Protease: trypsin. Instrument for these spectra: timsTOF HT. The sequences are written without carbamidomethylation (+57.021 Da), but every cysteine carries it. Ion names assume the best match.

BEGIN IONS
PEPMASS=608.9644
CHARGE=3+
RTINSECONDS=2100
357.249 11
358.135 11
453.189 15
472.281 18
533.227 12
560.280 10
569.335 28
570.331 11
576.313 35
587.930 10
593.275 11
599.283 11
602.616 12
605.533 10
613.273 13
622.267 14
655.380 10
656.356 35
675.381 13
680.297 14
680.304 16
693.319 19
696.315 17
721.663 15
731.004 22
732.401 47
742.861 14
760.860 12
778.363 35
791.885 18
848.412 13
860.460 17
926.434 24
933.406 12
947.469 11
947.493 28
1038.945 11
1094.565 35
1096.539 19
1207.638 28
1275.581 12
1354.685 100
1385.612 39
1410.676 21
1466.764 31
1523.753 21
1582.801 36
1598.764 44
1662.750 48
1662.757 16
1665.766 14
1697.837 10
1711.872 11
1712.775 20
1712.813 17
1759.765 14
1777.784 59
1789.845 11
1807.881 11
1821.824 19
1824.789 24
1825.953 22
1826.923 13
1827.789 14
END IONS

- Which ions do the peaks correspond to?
  576.313	y5
675.381	y6 +V
732.401	y7 +G
860.460	y8 +Q
947.493	y9 +S
1094.565	y10 +F
1207.638	y11 +L
1354.685	y12 +M[+15.9949]
1582.801	y14 +DI
358.135	b4

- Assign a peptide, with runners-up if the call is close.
  AGNDIM[+15.9949]LFSQGVSEGKR, probability 90%

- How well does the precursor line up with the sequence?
  A theoretical m/z of 608.9685 puts the error at -6.7 ppm.

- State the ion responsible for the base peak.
  The signal at m/z 1354.685 is annotated y12: the last 12 residues (MLFSQGVSEGKR), charge 1+.